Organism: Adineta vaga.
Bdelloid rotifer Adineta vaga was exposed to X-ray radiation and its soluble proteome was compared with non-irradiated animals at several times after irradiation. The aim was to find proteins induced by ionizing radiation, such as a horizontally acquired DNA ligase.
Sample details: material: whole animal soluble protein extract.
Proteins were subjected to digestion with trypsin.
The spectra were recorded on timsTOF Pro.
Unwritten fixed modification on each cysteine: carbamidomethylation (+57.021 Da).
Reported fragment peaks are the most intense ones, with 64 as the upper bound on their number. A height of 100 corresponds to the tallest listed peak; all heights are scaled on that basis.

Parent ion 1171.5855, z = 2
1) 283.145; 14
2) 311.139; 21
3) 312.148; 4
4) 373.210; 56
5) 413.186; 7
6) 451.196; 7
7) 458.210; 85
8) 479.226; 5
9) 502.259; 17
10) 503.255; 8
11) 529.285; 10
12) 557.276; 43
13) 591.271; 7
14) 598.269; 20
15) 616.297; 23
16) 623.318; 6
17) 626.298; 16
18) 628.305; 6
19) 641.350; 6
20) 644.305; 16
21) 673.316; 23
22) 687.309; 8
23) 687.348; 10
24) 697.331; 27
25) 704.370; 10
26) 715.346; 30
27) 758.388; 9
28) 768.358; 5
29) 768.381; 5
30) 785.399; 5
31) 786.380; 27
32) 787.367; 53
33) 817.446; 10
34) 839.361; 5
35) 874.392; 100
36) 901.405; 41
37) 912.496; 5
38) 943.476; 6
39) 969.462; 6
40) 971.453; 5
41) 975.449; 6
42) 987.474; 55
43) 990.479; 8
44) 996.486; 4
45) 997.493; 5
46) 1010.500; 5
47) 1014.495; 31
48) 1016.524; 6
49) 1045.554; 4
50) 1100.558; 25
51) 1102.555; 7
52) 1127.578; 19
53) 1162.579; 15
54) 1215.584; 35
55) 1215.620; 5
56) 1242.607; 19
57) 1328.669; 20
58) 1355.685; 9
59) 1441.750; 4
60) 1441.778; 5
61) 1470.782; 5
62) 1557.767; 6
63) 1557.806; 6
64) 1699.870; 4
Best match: FYFVSAADLLDILSNGNEPEK
Estimated confidence: 99%
Formula: C107H160N24O35 | Mass error: +3.7 ppm | Explained intensity: 80% | Measured neutral mass: 2341.156 Da | Order taken from the database: F1-Y2, N17-E18, P19-K21
What each peak is: 874.392 y8, 458.210 b3, 373.210 y3, 987.474 y9, 787.367 y7, 557.276 b4, 901.405 b8, 1215.584 y11, 1014.495 b9, 715.346 b6, 697.331 b6-H2O, 786.380 b7, 1100.558 y10, 616.297 y5, 673.316 y6, 311.139 b2, 1328.669 y12, 1127.578 b10, 1242.607 b11, 626.298 b5-H2O, 644.305 b5, 1162.579 precursor-H2O(2+), 283.145 a2, 687.348 a6, 529.285 a4, 758.388 a7, 1355.685 b12, 1016.524 y19(2+), 969.462 y9-H2O, 768.381 b7-H2O, 997.493 b9-H2O+i, 1441.750 y13, 996.486 b9-H2O